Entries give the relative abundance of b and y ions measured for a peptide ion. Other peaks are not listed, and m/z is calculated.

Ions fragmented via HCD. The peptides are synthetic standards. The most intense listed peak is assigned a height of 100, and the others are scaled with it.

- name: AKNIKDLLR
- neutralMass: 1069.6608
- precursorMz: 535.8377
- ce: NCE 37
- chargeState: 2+
175.119 -- 40 = y(1)
200.139 -- 60 = b(2)
288.203 -- 4 = y(2)
314.182 -- 22 = b(3)
322.708 -- 5 = y(5)++
379.250 -- 3 = y(6)++
392.240 -- 1 = b(7)++
401.287 -- 48 = y(3)
427.266 -- 7 = b(4)
436.272 -- 22 = y(7)++
500.319 -- 19 = y(8)++
516.314 -- 42 = y(4)
644.409 -- 90 = y(5)
670.388 -- 2 = b(6)
757.493 -- 49 = y(6)
871.536 -- 100 = y(7)

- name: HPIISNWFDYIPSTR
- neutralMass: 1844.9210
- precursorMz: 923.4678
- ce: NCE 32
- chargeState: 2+
175.119 -- 13 = y(1)
235.119 -- 100 = b(2)
276.167 -- 2 = y(2)
348.203 -- 19 = b(3)
363.199 -- 2 = y(3)
460.251 -- 68 = y(4)
461.287 -- 10 = b(4)
548.319 -- 2 = b(5)
573.336 -- 12 = y(5)
662.362 -- 1 = b(6)
736.399 -- 78 = y(6)
742.372 -- 1 = b(12)++
848.441 -- 2 = b(7)
851.426 -- 17 = y(7)
854.938 -- 15 = y(14)++
998.494 -- 37 = y(8)
1110.537 -- 7 = b(9)
1184.573 -- 25 = y(9)
1273.600 -- 6 = b(10)
1298.616 -- 23 = y(10)
1385.648 -- 68 = y(11)
1386.684 -- 19 = b(11)
1498.733 -- 76 = y(12)
1611.817 -- 47 = y(13)
1708.869 -- 30 = y(14)

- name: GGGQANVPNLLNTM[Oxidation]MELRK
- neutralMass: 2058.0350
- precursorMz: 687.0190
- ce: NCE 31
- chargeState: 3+
115.050 -- 2 = b(2)
147.113 -- 6 = y(1)
172.072 -- 5 = b(3)
300.130 -- 6 = b(4)
303.214 -- 2 = y(2)
371.167 -- 5 = b(5)
519.757 -- 2 = y(8)++
576.299 -- 2 = y(9)++
584.279 -- 6 = b(7)
632.841 -- 2 = y(10)++
689.863 -- 2 = y(11)++
738.389 -- 100 = y(12)++
787.923 -- 15 = y(13)++
823.416 -- 2 = y(6)
844.945 -- 10 = y(14)++
880.463 -- 16 = y(15)++
924.464 -- 6 = y(7)
944.493 -- 7 = y(16)++
1038.507 -- 15 = y(8)
1151.591 -- 8 = y(9)
1264.675 -- 2 = y(10)
1475.771 -- 2 = y(12)

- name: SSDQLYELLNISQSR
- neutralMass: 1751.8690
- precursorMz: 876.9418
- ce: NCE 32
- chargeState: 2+
175.071 -- 13 = b(2)
175.119 -- 15 = y(1)
262.151 -- 18 = y(2)
290.098 -- 12 = b(3)
390.210 -- 13 = y(3)
418.157 -- 38 = b(4)
477.242 -- 68 = y(4)
531.241 -- 24 = b(5)
590.326 -- 22 = y(5)
694.304 -- 4 = b(6)
704.369 -- 65 = y(6)
817.453 -- 66 = y(7)
823.347 -- 8 = b(7)
930.537 -- 54 = y(8)
936.431 -- 8 = b(8)
1049.515 -- 4 = b(9)
1059.579 -- 80 = y(9)
1222.643 -- 100 = y(10)
1276.642 -- 2 = b(11)
1335.727 -- 22 = y(11)

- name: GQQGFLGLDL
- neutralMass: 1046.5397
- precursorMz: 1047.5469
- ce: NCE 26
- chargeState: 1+
186.087 -- 11 = b(2)
247.129 -- 8 = y(2)
314.146 -- 9 = b(3)
360.213 -- 4 = y(3)
371.167 -- 12 = b(4)
417.234 -- 8 = y(4)
518.236 -- 58 = b(5)
530.318 -- 55 = y(5)
631.320 -- 93 = b(6)
677.387 -- 19 = y(6)
688.341 -- 41 = b(7)
734.408 -- 27 = y(7)
801.425 -- 100 = b(8)
862.467 -- 43 = y(8)
916.452 -- 52 = b(9)

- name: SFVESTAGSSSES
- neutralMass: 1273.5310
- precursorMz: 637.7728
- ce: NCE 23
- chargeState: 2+
106.050 -- 26 = y(1)
235.108 -- 92 = b(2)
322.124 -- 26 = y(3)
334.176 -- 100 = b(3)
409.157 -- 40 = y(4)
463.219 -- 62 = b(4)
496.189 -- 22 = y(5)
550.251 -- 25 = b(5)
553.210 -- 73 = y(6)
624.247 -- 57 = y(7)
722.336 -- 16 = b(7)
725.295 -- 41 = y(8)
812.327 -- 92 = y(9)
866.389 -- 22 = b(9)
941.369 -- 42 = y(10)
953.421 -- 25 = b(10)

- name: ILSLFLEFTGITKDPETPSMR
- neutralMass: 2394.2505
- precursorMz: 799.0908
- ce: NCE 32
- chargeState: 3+
175.119 -- 17 = y(1)
227.175 -- 46 = b(2)
314.207 -- 21 = b(3)
490.244 -- 18 = y(4)
591.292 -- 21 = y(5)
716.859 -- 20 = y(13)++
790.393 -- 21 = y(14)++
817.387 -- 100 = y(7)
854.914 -- 14 = y(15)++
911.456 -- 26 = y(16)++
932.414 -- 19 = y(8)
984.990 -- 33 = y(17)++
1060.509 -- 14 = y(9)
1085.048 -- 37 = y(19)++
1161.557 -- 26 = y(10)
1331.662 -- 23 = y(12)
1432.710 -- 7 = y(13)
1579.778 -- 9 = y(14)

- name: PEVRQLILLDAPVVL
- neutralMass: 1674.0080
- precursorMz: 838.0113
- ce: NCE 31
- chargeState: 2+
132.102 -- 1 = y(1)
227.103 -- 3 = b(2)
231.170 -- 25 = y(2)
326.171 -- 2 = b(3)
330.239 -- 1 = y(3)
418.753 -- 9 = b(7)++
427.292 -- 46 = y(4)
475.295 -- 25 = b(8)++
482.272 -- 8 = b(4)
498.329 -- 7 = y(5)
531.837 -- 11 = b(9)++
589.351 -- 100 = b(10)++
610.331 -- 3 = b(5)
613.356 -- 1 = y(6)
624.869 -- 66 = b(11)++
673.396 -- 36 = b(12)++
722.930 -- 15 = b(13)++
723.415 -- 18 = b(6)
726.440 -- 1 = y(7)
772.464 -- 2 = b(14)++
836.499 -- 31 = b(7)
839.524 -- 1 = y(8)
949.583 -- 25 = b(8)
952.608 -- 1 = y(9)
1062.667 -- 20 = b(9)
1177.694 -- 45 = b(10)
1248.731 -- 87 = b(11)
1444.852 -- 12 = b(13)

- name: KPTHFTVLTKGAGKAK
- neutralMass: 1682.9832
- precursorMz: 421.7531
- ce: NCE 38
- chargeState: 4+
147.113 -- 40 = y(1)
218.150 -- 30 = y(2)
226.155 -- 9 = b(2)
232.634 -- 3 = b(4)++
237.655 -- 4 = y(5)++
266.166 -- 5 = y(6)++
306.169 -- 3 = b(5)++
346.245 -- 8 = y(3)
356.692 -- 6 = b(6)++
380.737 -- 10 = y(8)++
403.266 -- 27 = y(4)
406.227 -- 4 = b(7)++
437.279 -- 11 = y(9)++
453.270 -- 7 = y(13)+++
464.262 -- 27 = b(4)
474.303 -- 16 = y(5)
486.814 -- 6 = y(10)++
486.952 -- 2 = y(14)+++
519.303 -- 2 = y(15)+++
531.325 -- 100 = y(6)
537.338 -- 5 = y(11)++
610.872 -- 5 = y(12)++
611.330 -- 3 = b(5)
659.420 -- 24 = y(7)
679.401 -- 2 = y(13)++
712.378 -- 3 = b(6)
760.468 -- 21 = y(8)
811.446 -- 6 = b(7)
873.552 -- 11 = y(9)
972.620 -- 1 = y(10)
1073.668 -- 4 = y(11)
1220.736 -- 3 = y(12)